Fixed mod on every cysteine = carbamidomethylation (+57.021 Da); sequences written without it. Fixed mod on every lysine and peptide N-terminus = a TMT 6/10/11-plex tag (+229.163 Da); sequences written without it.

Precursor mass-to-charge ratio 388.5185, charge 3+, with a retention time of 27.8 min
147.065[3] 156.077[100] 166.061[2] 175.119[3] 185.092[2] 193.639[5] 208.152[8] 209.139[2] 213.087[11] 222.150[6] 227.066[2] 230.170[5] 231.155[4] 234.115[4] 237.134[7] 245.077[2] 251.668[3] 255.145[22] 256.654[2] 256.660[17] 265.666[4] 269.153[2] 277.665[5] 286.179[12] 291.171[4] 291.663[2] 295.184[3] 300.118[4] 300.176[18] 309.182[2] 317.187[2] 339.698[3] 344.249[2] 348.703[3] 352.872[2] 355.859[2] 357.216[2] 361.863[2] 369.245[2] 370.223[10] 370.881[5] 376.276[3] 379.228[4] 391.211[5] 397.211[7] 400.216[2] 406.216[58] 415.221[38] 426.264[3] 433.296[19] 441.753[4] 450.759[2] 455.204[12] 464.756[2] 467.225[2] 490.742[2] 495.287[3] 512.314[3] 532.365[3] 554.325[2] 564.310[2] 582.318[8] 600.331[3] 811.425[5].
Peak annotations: y1 +H (156.077) | y2 +V (255.145) | y4 +PD (467.225) | y4^2 (234.115) | b1^2 +R (193.639) | b2^2 +G (222.150) | b6^2 (455.204) | y2-H2O (237.134) | b2-NH3 (426.264) | b3-H3PO4 (512.314) | b3-H3PO4^2 (256.660) | b4-H3PO4^2 (300.176) | b5-H3PO4^2 (348.703) | b6-H3PO4 (811.425) | b6-H3PO4^2 (406.216) | p-H3PO4^3 (355.859) | int(SP) (185.092) | int(PD) (213.087) | int(SPD) (300.118) | whole tag (230.170)
Best candidate: RGS(+79.97)SPDVH
Posterior probability: 0.50
Other candidates: RGSS(+79.97)PDVH - 0.50
Positional isomers that this scan does not fully resolve.

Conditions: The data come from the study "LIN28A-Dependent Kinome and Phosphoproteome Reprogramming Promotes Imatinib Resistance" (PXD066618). The specimen is from Homo sapiens. The study compares the proteome and phosphoproteome of the K562 chronic myeloid leukemia cell line with an imatinib-resistant derivative (ImR), cultured with or without imatinib, to find mediators of tyrosine kinase inhibitor resistance. Further TMT plexes compare ImR cells with LIN28A shRNA knockdown against scrambled control, and K562 cells overexpressing LIN28A against empty vector. Each run is a high-pH fraction of one multiplexed TMT-11plex pool, so conditions are mixed within each run. SP3 cleanup, LysC/trypsin digestion, TMT-11plex labelling with pervanadate-treated pTyr booster channel; SH2-superbinder pTyr enrichment then Ti4+-IMAC pSer/pThr enrichment; high-pH reversed-phase fractionation; nanoLC C18 on a Q Exactive Plus in DDA mode. Recorded for this sample: material: cells; medium: IMDM with GlutaMAX and 10% fetal bovine serum; extract: pSer/pThr phosphopeptides (Ti4+-IMAC). enzyme=trypsin. Data were collected with HCD fragmentation on Q Exactive Plus.